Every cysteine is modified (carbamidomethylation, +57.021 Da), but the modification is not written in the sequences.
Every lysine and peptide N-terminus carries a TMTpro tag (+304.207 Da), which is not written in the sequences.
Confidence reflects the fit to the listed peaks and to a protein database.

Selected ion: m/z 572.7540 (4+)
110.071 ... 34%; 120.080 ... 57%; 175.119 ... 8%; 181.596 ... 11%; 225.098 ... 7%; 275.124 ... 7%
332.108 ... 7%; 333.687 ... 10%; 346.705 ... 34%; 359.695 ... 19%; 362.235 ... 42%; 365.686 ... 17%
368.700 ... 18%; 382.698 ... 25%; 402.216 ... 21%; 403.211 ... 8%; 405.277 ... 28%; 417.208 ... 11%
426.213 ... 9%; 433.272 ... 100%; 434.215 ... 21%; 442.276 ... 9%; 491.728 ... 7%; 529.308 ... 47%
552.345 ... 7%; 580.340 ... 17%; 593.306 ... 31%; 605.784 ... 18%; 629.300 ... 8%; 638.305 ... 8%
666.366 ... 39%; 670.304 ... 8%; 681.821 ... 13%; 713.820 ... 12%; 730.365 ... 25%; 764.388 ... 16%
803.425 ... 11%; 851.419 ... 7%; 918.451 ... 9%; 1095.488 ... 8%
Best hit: GAFS[+79.9663]DSEDIDHHSLM[+15.9949]AR
How sure: 0.98
Modifications: phosphorylation on S4 and oxidation on M15 | Elemental formula: C86[13C]7H144N25[15N]2O36PS | Precursor error: -1.4 ppm | Matched intensity: 82% | Protein's organism: Mus musculus | Observed mass: 2286.987 Da | Stretches of unproven order: S4-D5, D8-I9, S13-A16
Fragment matches: 110.071 (immonium H); 120.080 (immonium F); 175.119 (y1); 225.098 (int HS); 275.124 (int HH); 332.108 (int DSE); 333.687 (y6-CH4SO++); 362.235 (b1); 365.686 (y6++); 402.216 (y7-CH4SO++); 405.277 (a2); 433.272 (b2); 434.215 (y7++); 442.276 (y4-CH4SO); 491.728 (y8++); 529.308 (y5-CH4SO); 552.345 (a3); 580.340 (b3); 593.306 (y5); 605.784 (y10++); 638.305 (y11-CH4SO++); 666.366 (y6-CH4SO); 670.304 (y11++); 681.821 (y12-CH4SO++); 713.820 (y12++); 730.365 (y6); 764.388 (b5-H3PO4); 803.425 (y7-CH4SO); 851.419 (b6-H3PO4); 918.451 (y8-CH4SO); 1095.488 (b8-H3PO4)

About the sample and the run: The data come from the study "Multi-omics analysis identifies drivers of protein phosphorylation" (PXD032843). Species sampled: Mus musculus. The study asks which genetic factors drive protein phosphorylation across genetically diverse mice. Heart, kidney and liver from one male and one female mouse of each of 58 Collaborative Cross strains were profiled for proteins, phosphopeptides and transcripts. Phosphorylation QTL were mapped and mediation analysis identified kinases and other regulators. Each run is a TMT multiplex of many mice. The sample: strain: Collaborative Cross strains (mixed in multiplex); material: heart; treatment: fasted 6 hours; extract: Fe-NTA phosphopeptide enrichment; multiplexed samples: male and female mice of 58 Collaborative Cross strains plus pooled reference. The protease here was trypsin. Acquired with HCD fragmentation.